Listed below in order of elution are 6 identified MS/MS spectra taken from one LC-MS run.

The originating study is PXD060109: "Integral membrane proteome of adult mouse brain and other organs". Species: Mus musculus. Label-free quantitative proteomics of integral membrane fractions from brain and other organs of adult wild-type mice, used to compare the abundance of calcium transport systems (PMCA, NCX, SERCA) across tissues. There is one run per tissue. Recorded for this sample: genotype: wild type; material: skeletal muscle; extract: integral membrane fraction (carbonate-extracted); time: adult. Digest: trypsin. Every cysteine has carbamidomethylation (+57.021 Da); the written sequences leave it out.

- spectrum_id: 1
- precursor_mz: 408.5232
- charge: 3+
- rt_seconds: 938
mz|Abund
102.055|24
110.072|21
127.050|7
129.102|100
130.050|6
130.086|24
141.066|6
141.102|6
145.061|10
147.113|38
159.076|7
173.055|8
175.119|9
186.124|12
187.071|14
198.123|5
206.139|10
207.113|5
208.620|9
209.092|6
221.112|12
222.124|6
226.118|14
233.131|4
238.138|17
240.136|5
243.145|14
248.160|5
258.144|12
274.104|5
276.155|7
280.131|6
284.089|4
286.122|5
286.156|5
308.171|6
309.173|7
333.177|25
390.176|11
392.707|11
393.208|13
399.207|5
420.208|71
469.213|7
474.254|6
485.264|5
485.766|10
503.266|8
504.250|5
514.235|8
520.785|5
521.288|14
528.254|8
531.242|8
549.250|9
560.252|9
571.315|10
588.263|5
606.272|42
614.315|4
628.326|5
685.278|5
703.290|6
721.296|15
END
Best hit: NKM(+15.99)IDGESGEK (firm)
Annotated peaks:
102.055	imm E
129.102	y1-18
130.086	y1-17
147.113	y1
226.118	b2-17
243.145	b2
258.144	y2-18
274.104	internal GES
276.155	y2
333.177	y3
390.176	b3
420.208	y4
503.266	b4
504.250	internal KM(+15.99)ID
531.242	y5-18
549.250	y5
588.263	y6-18
606.272	y6
703.290	y7-18
721.296	y7

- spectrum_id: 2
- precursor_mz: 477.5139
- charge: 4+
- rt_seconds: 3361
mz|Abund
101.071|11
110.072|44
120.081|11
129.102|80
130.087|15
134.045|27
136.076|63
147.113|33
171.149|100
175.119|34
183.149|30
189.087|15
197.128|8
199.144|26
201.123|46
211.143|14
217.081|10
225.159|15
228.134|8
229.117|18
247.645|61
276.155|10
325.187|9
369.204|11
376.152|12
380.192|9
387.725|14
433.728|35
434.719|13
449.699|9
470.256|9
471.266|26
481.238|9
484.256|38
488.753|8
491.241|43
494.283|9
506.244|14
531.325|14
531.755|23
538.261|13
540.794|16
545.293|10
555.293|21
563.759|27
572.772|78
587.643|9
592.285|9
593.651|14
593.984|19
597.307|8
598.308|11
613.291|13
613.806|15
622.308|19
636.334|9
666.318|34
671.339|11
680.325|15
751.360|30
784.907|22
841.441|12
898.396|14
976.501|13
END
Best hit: KPLNIDHLSDDKLRDK (firm)
Annotated peaks:
110.072	imm H
129.102	y1-18
130.087	y1-17
147.113	y1
387.725	y6^2
488.753	y8^2
531.325	y4
545.293	y9^2
587.643	b15^3
593.651	y15^3
593.984	y15^3 M+1
671.339	y11^2
784.907	y13^2
841.441	y14^2
976.501	y8

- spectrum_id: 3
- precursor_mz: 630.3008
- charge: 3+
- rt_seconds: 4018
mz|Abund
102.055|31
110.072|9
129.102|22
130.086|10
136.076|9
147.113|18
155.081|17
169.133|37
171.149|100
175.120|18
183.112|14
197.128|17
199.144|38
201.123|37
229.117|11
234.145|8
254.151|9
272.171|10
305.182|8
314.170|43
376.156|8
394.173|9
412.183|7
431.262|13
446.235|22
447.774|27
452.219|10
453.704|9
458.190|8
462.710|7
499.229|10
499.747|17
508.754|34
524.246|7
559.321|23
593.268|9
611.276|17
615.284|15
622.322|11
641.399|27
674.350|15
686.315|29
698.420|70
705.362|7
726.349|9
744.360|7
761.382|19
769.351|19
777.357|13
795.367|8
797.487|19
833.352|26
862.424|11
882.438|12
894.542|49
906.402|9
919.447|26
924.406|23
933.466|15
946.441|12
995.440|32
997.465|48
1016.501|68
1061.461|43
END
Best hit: EVGSGSNLEPGTSDLSSPR (firm)
Annotated peaks:
102.055	a1
175.120	y1
201.123	a2
229.117	b2
272.171	y2
412.183	b5-18
446.235	y4
458.190	internal PGTSD
499.747	y10-18^2
508.754	y10^2
559.321	y5
674.350	y6
726.349	b8-18
744.360	b8
761.382	y7
862.424	y8
919.447	y9
1016.501	y10
Apparently also in the isolation window: LTHGDSPSEAPVGPLGQVK [z=3] - y1 147.113, y4 431.262, b5 524.246, b6 611.276, y6 641.399, y7 698.420, b8 795.367, y8 797.487, y9 894.542, b9 924.406, b10 995.440

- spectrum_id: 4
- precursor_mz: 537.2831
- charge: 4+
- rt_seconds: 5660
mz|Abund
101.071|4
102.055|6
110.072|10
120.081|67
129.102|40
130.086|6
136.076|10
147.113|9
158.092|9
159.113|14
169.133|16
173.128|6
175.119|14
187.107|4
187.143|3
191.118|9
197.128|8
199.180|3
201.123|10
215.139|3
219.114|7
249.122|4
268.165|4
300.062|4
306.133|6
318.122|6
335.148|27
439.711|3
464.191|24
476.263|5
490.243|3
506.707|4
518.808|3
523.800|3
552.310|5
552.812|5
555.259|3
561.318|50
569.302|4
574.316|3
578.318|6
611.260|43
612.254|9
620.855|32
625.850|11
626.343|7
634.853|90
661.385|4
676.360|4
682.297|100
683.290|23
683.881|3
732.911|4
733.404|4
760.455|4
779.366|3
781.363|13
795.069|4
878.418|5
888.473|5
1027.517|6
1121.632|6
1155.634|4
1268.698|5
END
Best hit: KLKDVHETLGFPVAFECR (firm)
Annotated peaks:
102.055	imm E
110.072	imm H
120.081	imm F
158.092	y1-17
169.133	internal PV-28
175.119	y1
187.143	internal TL-28
191.118	internal AF-28
197.128	internal PV
215.139	internal TL
219.114	internal AF
268.165	internal PVA
306.133	y4^2
318.122	y2-17
335.148	y2
439.711	y7^2
464.191	y3
476.263	b8^2
523.800	b9-18^2
552.310	b10-18^2
552.812	b10-17^2
561.318	b10^2
611.260	y4
625.850	b11-18^2
626.343	b11-17^2
634.853	b11^2
682.297	y5
732.911	b13^2
781.363	y6
878.418	y7
1121.632	b10
1268.698	b11

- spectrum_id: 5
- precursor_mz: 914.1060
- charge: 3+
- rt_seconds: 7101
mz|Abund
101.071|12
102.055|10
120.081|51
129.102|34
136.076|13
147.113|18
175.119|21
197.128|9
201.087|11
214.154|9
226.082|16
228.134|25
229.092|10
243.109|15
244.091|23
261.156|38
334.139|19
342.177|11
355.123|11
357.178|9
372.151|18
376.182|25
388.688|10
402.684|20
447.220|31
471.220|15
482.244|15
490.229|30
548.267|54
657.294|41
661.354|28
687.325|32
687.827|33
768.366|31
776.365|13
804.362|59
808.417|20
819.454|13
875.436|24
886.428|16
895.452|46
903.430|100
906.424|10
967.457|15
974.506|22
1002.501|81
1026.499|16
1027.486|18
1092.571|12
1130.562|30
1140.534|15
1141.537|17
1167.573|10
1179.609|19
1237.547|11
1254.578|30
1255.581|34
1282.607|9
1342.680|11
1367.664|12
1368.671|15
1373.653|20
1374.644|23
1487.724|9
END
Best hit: REEQNFVVQNEINNMSFLTADNK (firm)
Annotated peaks:
101.071	imm Q
102.055	imm E
120.081	imm F
129.102	y1-18
147.113	y1
226.082	internal NE-18
228.134	internal VQ
229.092	internal NN
243.109	internal QN
244.091	internal NE
261.156	y2
342.177	internal VQN
357.178	internal NEI
372.151	internal EQN
376.182	y3
402.684	b6^2
447.220	y4
471.220	internal VQNE
548.267	y5
657.294	b5
661.354	y6
687.325	b11^2
687.827	b11^2 M+1
776.365	a6
804.362	b6
808.417	y7
875.436	a7
895.452	y8
903.430	b7
974.506	a8
1002.501	b8
1026.499	y9
1130.562	b9
1140.534	y10
1141.537	y10 M+1
1237.547	y11-17
1254.578	y11
1255.581	y11 M+1
1367.664	y12
1368.671	y12 M+1
1373.653	b11

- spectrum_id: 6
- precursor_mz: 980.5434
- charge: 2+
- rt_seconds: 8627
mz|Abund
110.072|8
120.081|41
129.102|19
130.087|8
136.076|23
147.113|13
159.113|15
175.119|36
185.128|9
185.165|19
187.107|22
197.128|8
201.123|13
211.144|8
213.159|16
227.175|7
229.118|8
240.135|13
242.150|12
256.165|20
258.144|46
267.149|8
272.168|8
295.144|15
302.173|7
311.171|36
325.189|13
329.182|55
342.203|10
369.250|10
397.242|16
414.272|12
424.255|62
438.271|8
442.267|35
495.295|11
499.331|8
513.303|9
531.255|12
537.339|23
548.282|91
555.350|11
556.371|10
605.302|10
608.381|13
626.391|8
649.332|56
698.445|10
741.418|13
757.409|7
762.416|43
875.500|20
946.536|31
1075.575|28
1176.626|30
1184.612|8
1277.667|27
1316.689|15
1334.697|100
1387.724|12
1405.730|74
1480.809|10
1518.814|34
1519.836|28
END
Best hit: SVAALLAGTTEAILTPFER (firm)
Annotated peaks:
120.081	imm F
159.113	a2
175.119	y1
185.128	internal AL
187.107	b2
227.175	internal LL
240.135	b3-18
242.150	internal VAA
256.165	internal AAL
258.144	b3
311.171	b4-18
329.182	b4
369.250	internal AALL
414.272	a5
424.255	b5-18
442.267	b5
531.255	y4-17
537.339	b6-18
548.282	y4
555.350	b6
608.381	b7-18
626.391	b7
649.332	y5
762.416	y6
875.500	y7
946.536	y8
1075.575	y9
1176.626	y10
1277.667	y11
1316.689	y12-18
1334.697	y12
1387.724	y13-18
1405.730	y13
1518.814	y14